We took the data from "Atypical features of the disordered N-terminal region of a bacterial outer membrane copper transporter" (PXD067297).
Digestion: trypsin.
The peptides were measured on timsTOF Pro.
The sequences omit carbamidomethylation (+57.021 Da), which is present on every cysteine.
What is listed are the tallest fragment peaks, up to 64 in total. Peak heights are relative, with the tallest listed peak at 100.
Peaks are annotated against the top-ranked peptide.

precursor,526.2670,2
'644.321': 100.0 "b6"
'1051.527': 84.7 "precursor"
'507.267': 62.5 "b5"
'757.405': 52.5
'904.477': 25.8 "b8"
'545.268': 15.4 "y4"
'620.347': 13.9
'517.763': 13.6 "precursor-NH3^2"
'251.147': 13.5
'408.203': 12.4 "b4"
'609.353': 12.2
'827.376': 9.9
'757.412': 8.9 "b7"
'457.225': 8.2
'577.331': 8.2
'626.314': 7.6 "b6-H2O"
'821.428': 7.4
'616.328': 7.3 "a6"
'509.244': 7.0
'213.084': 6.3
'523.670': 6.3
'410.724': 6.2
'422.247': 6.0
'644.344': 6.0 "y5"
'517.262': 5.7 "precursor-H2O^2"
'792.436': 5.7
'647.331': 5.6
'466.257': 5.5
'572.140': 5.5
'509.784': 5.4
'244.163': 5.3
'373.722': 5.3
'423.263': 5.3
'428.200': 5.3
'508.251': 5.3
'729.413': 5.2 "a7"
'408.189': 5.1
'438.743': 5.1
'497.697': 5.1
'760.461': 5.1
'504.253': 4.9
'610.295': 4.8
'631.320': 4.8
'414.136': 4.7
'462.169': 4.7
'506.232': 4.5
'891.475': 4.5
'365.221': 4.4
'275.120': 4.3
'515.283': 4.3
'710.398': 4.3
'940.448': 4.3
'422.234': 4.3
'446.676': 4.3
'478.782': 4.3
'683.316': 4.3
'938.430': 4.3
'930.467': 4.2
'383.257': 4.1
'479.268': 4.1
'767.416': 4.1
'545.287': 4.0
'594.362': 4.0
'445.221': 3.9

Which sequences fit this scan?
HGNVVHLFE
Conf.: high, 95%

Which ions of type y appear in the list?
y4 and y5.

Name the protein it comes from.
propionyl-CoA carboxylase (CCNA_02261, A0A0H3CA85), residues 218 to 226 (shared; other genes: 1).

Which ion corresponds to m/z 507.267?
Ion: b5. m/z: 507.267. Corresponds to the first 5 residues (HGNVV), charge 1+.